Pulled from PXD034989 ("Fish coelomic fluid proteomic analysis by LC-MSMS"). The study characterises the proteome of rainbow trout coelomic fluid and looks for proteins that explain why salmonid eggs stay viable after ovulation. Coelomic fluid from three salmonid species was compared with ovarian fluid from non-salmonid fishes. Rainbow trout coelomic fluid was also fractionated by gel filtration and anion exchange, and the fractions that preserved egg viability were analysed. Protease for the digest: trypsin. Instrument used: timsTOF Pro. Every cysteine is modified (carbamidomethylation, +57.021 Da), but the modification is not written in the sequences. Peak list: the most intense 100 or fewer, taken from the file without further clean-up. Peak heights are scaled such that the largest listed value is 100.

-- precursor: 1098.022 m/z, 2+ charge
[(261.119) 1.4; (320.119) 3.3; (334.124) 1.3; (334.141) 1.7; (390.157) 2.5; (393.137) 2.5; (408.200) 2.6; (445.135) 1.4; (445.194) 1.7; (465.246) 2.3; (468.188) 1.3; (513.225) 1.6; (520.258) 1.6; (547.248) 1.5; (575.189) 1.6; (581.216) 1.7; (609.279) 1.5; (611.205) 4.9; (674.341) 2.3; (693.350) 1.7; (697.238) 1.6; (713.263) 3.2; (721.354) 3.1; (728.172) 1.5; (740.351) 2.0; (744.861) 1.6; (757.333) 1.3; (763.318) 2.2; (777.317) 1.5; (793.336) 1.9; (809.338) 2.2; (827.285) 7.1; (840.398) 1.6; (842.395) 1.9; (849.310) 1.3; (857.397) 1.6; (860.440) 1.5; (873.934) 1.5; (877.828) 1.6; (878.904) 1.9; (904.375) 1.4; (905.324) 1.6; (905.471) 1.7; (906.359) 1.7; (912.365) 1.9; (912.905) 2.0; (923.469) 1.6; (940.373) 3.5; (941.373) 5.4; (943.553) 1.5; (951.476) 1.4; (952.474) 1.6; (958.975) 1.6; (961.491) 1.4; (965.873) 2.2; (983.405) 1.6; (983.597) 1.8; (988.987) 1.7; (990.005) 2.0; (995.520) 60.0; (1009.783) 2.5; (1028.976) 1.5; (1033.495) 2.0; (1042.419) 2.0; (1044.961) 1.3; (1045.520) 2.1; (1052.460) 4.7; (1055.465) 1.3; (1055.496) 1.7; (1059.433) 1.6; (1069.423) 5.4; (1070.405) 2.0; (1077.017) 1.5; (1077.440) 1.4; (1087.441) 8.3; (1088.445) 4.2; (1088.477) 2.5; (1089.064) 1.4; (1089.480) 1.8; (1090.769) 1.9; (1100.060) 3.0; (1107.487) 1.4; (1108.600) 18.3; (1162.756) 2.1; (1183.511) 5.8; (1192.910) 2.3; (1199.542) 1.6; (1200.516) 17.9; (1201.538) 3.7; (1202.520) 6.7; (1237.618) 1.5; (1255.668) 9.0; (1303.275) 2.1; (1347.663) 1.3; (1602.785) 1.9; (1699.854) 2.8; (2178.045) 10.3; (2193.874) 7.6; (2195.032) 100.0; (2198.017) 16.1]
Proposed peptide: MSNYDTDLFIPYFEAIQK [fairly high, 90%]
Modifications: none
Formula: C102H147N21O31S
Calculated mass: 2194.0293 Da
Intensity explained: 58%
Backbone bonds with an ion: 7 of 17
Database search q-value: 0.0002
Measured neutral mass: 2194.029 Da
Stretches of unproven order: M1-S2, N3-Y4, T6-D7, P11-K18
Annotation: 393.137 NYD internal | 445.194 DTDL internal | 611.205 b5 | 721.354 PYFEAI internal | 827.285 b7 | 940.373 b8 | 988.987 y16²⁺ | 995.520 y8 | 1069.423 b9-H2O | 1070.405 b9-NH3 | 1087.441 b9 | 1088.445 b9 isotope | 1108.600 y9 | 1183.511 b10-NH3 | 1200.516 b10 | 1255.668 y10 | 1699.854 y14 | 2195.032 precursor